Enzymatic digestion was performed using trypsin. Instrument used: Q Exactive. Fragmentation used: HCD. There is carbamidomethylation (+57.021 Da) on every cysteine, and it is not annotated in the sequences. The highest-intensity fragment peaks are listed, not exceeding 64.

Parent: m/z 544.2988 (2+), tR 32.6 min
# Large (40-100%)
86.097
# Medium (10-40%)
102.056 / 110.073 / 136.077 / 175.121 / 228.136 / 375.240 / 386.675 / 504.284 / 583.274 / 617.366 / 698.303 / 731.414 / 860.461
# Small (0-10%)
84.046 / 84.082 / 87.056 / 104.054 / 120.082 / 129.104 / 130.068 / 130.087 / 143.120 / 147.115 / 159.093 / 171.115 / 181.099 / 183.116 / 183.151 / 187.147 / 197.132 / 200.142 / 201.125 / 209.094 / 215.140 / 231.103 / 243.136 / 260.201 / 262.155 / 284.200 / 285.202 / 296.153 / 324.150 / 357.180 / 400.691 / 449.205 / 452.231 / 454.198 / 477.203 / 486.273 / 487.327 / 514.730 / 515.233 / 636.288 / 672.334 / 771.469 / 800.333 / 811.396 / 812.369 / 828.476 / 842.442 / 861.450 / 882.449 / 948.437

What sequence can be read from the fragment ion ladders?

The precursor's neutral mass is 1086.583 Da, given m/z 544.2988 and charge 2+.

y ladder, read from the C-terminal end, beginning with water plus a proton (19.018):
y1 175.121: +156.103 = R
y2 262.155: +87.034 = S
y3 375.240: +113.085 = L/I
y4 504.284: +129.044 = E
y5 617.366: +113.082 = L/I
y6 731.414: +114.048 = N
y7 860.461: +129.047 = E
From the last y ion to the intact peptide (MH+): 227.13 = a gap (could be A + R, or L/I + N, or Q + V, in either order)

For the b series, read from the N-terminus and start from a proton (1.007):
b(n) 228.136: +227.129 = a gap (could be A + R, or L/I + N, or Q + V, in either order)
b(n) 357.180: +129.044 = E

These steps get as far as {227.129}ENLELSR, leaving the gaps open. Each L may be isoleucine.

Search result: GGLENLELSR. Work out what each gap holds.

- GGL: calculated 227.127, observed 227.129
The peptide's calculated mass is 1086.567 Da.

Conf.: 99%
Interpreted peaks: y(1) (175.121); y(2) (262.155); y(3) (375.240); y(4) (504.284); y(5) (617.366); y(6) (731.414); y(7) (860.461); b(3) (228.136); b(4) (357.180); y(4)-18 (486.273); y(7)-18 (842.442); b(5)-17 (454.198); a(2) (87.056); a(3) (200.142); internal GL-28 (143.120); internal GL (171.115); internal LS-18 (183.116); internal LS (201.125); internal LE-28 (215.140); internal LE (243.136); imm E-18 (84.046); imm L/I (86.097); imm E (102.056)